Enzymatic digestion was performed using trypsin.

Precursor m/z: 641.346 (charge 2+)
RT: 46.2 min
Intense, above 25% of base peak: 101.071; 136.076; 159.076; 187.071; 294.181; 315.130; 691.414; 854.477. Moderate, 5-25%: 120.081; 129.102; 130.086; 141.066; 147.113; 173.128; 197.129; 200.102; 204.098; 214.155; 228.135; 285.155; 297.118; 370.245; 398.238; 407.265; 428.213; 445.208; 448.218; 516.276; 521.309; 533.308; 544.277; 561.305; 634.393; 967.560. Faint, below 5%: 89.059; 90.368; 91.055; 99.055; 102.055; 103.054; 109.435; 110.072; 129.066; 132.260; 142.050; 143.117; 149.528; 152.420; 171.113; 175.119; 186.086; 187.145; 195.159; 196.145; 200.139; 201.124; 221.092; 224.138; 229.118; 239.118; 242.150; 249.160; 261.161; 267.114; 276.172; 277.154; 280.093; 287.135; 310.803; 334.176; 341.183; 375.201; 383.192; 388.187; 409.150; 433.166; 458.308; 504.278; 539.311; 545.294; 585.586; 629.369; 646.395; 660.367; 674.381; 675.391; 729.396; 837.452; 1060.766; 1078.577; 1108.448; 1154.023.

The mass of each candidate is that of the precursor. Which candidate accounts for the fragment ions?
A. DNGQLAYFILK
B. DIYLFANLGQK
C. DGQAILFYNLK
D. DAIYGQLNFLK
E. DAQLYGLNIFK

E
Ion types: b and y; matched: 1 for A, 2 for B, 1 for C, 5 for D and 11 for E.

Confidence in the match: 99%
Fragment assignments: imm Q (101.071) | imm F (120.081) | y1-H2O (129.102) | y1-NH3 (130.086) | imm Y (136.076) | int. GL-CO (143.117) | y1 (147.113) | a2 (159.076) | int. GL (171.113) | b2 (187.071) | int. AQ (200.102) | int. LN-CO (200.139) | int. QL-CO (214.155) | int. YG (221.092) | int. LN (228.135) | int. QL (242.150) | int. IF (261.161) | y2-H2O (276.172) | y2-NH3 (277.154) | int. GLN (285.155) | a3 (287.135) | y2 (294.181) | b3-H2O (297.118) | b3 (315.130) | int. LYG (334.176) | int. NIF (375.201) | int. GLNI (398.238) | y3 (407.265) | b4 (428.213) | int. YGLN (448.218) | y4-NH3 (504.278) | y4 (521.309) | y5 (634.393) | y6-NH3 (674.381) | y6 (691.414) | y7-NH3 (837.452) | y7 (854.477) | y8 (967.560)